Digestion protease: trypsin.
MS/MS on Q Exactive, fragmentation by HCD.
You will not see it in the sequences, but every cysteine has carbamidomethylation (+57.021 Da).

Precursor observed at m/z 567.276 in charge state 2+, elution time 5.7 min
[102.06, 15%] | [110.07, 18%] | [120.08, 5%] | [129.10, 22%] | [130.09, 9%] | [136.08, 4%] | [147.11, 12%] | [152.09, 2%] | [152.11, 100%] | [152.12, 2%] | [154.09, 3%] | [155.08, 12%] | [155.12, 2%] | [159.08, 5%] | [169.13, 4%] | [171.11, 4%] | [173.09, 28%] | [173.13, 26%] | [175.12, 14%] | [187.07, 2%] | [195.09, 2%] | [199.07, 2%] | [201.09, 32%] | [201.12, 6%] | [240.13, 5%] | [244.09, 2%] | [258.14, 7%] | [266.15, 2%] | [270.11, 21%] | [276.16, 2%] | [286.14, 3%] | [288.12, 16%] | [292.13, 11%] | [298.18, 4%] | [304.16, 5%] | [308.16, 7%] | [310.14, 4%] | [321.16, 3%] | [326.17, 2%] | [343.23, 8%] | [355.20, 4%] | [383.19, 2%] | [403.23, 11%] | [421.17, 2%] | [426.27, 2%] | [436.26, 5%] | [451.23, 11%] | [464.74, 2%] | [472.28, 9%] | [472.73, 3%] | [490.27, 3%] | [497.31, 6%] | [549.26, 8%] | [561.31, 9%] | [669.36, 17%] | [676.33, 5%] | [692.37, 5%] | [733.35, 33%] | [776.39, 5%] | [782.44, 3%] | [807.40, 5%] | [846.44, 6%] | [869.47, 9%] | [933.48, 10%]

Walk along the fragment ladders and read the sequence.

In neutral form, the 2+ precursor at m/z 567.276 has a mass of 1132.537 Da.

The y series goes from the C-terminus, and its starting value is water plus a proton (19.018):
y1 147.11: +128.09 = K
y(n) 343.23: +196.12 = a gap consistent with P + V
y(n) 490.27: +147.04 = M(+15.99)
y(n) 561.31: +71.04 = A
y(n) 676.33: +115.02 = D
y(n) 733.35: +57.02 = G
y(n) 846.44: +113.09 = L/I
y(n) 933.48: +87.04 = S
Last y ion to whole peptide (MH+): 200.06 = a gap consistent with A + E

From a start of one proton (1.007), the b ions read from the N-terminal end:
b2 201.09: +200.08 = a gap consistent with A + E
b3 288.12: +87.03 = S

Putting the steps together: [gap 200.08]SLGDAM[+15.9949][gap 196.12]K. This is not a full sequence. Read L as L or I.

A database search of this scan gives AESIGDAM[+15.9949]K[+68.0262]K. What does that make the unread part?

Gap 200.08 -> AE (200.080)
Gap 196.12 -> K[+68.0262] (196.121)
The whole peptide comes to 1132.543 Da, against 1132.537 measured.

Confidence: 90%
Peak identities: Imm-E = 102.06, y1-H2O+ = 129.10, y1-NH3+ = 130.09, y1+ = 147.11, a2+ = 173.09, b2+ = 201.09, int(SIG-H2O) = 240.13, int(GDA) = 244.09, int(SIG) = 258.14, b3-H2O+ = 270.11, int(IGD) = 286.14, b3+ = 288.12, y2+ = 343.23, b4-H2O+ = 383.19, y3-CH4SO+ = 426.27, y3+ = 490.27, y4-CH4SO+ = 497.31, y4+ = 561.31, y6-CH4SO+ = 669.36, y5+ = 676.33, y6+ = 733.35, y7-CH4SO+ = 782.44, y7+ = 846.44, y8-CH4SO+ = 869.47, y8+ = 933.48